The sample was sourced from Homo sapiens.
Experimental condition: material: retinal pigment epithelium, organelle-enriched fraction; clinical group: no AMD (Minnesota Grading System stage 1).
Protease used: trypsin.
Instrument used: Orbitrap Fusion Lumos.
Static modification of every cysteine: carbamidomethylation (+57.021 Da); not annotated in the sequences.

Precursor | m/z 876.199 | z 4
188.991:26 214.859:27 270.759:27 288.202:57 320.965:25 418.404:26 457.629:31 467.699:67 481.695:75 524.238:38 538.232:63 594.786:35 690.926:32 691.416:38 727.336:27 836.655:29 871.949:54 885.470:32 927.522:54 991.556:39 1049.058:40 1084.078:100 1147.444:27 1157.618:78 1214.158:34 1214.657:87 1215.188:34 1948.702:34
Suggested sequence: PDDHTVCHLLFANQTEKDILLRPELEELR (0.90)
Molecular formula: C153H245N43O49S; Calculated monoisotopic mass: 3500.7722 Da; Share of listed intensity explained: 60%; Backbone bonds with an ion: 9 of 28; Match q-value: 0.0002; Protein match: NADH-cytochrome b5 reductase 3 (CYB5R3, P00387); Residues: 198-226; Protein's organism: Homo sapiens; Measured neutral mass: 3500.767 Da; Termini: one end was not made by the enzyme; Residues whose order the peaks leave open: P1-H8, A12-N13, T15-D18, I19-R22, P23-E27, L28-R29
Fragment matches:
m/z 288.202: y2
m/z 481.695: b8^2+
m/z 538.232: b9^2+
m/z 594.786: b10^2+
m/z 690.926: y11^2+
m/z 871.949: prec-NH3^4+
m/z 885.470: y7
m/z 927.522: y15^2+
m/z 991.556: y16^2+
m/z 1084.078: y18^2+
m/z 1157.618: y19^2+
m/z 1214.158: y20^2+
m/z 1214.657: y20^2+ iso1